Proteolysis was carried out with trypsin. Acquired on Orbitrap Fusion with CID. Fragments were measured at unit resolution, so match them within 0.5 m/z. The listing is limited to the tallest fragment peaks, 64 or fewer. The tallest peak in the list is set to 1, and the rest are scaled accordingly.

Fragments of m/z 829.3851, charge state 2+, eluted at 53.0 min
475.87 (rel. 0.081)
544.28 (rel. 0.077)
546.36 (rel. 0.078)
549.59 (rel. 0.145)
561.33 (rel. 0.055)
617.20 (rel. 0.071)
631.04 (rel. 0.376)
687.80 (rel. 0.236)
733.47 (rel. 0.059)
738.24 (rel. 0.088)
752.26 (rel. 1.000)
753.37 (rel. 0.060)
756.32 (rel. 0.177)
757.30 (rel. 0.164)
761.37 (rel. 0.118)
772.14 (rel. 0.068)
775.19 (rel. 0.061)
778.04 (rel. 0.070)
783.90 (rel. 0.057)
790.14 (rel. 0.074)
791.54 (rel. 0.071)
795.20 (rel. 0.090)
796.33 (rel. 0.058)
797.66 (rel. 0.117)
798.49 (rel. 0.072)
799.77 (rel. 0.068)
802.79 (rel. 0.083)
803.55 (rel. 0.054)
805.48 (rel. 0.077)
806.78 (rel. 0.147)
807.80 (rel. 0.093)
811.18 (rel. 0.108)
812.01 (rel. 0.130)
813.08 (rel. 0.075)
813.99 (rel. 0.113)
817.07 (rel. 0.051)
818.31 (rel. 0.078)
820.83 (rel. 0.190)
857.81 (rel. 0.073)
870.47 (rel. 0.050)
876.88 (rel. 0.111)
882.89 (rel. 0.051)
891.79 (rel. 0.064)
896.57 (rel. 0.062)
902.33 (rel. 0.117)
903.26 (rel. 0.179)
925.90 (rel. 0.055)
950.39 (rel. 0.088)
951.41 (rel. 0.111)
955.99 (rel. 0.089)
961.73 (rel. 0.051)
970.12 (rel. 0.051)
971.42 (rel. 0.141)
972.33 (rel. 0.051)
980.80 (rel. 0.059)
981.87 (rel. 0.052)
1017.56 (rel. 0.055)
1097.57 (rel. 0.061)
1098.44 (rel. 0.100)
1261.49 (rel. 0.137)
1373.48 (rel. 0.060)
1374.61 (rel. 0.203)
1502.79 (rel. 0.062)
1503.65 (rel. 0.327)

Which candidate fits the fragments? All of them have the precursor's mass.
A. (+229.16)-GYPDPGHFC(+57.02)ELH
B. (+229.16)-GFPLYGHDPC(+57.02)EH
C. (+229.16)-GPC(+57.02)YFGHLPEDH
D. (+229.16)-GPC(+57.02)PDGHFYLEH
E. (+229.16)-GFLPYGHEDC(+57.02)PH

Candidate D: (+229.16)-GPC(+57.02)PDGHFYLEH. How many b and y ions match? 3 for A, 5 for B, 5 for C, 15 for D and 3 for E.

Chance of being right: 99%
Peak labels: 752.26 [b11^2+], 631.04 [b9^2+], 756.32 [b5], 902.33 [y7], 738.24 [b5-H2O], 950.39 [b7], 475.87 [b7^2+], 544.28 [b3], 1502.79 [b11], 1097.57 [b8], 1373.48 [b10], 1017.56 [y8], 561.33 [y4]